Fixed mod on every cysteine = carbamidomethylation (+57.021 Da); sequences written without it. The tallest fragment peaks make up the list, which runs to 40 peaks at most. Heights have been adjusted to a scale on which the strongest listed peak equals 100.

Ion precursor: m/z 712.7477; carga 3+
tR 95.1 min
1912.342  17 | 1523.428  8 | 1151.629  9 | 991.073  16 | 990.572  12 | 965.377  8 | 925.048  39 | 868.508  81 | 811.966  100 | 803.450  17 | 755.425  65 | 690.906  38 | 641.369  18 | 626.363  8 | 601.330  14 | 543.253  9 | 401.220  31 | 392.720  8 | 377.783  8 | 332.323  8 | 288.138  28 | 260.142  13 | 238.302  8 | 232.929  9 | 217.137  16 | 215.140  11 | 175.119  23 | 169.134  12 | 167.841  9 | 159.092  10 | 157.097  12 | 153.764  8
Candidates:
1. [+43.0058]-LMLLLEVISGERLPKPER - medium, 80%
2. something else - very low, 20%
Neutral mass: 2135.221 Da
Fragment matches: y1 at 175.119, y5 at 626.363, y11(2+) at 641.369, y12(2+) at 690.906, y13(2+) at 755.425, y14(2+) at 811.966, y16(2+) at 925.048, y17(2+) at 990.572, b1 at 157.097, b2 at 288.138, b3 at 401.220, b15(2+) at 868.508, y10-17 at 1151.629, y14-17(2+) at 803.450, a2 at 260.142, y17(2+)+i at 991.073

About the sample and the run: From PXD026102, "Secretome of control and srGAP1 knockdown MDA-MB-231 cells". Sampled organism(s): Homo sapiens. Experimental condition: strain: MDA-MB-231; material: conditioned medium (secretome); health: breast cancer; time: 48 h conditioning. Proteins were digested with trypsin. Instrument used: Q Exactive HF.